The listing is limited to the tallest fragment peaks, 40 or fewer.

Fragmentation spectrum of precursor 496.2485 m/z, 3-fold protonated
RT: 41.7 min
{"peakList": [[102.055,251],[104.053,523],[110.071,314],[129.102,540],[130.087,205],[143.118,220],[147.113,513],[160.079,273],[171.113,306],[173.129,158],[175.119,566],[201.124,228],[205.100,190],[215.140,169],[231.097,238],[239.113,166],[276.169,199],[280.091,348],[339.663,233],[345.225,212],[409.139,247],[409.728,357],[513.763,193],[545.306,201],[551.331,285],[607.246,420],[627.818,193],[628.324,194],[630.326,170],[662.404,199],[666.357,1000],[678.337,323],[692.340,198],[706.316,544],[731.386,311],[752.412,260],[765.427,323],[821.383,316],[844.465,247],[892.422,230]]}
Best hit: MTEVTEAMGHRPK - 0.90
Mods: none | Calculated mass: 1485.7068 Da | Error: +11.3 ppm | Bonds covered: 4 of 12 | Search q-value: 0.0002 | Measured neutral mass: 1485.724 Da
Peaks accounted for: 129.102 = y1-H2O, 104.053 = imm. M, 147.113 = y1, 678.337 = y12(2+), 110.071 = imm. H, 102.055 = imm. E, 130.087 = y1-NH3, 628.324 = y11(2+) M+1, 513.763 = y9(2+), 627.818 = y11(2+), 205.100 = a2
Apparently also in the isolation window: VAEM[+15.9949]AEGIR (2+, m/z 496.24): 171.113 = b2, 175.119 = y1, 345.225 = y3, 545.306 = y5, 692.340 = y6, 821.383 = y7, 892.422 = y8

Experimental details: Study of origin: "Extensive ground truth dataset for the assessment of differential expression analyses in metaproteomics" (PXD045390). Peptides were generated by digestion with trypsin. Recorded with HCD fragmentation (instrument: Orbitrap Exploris 480).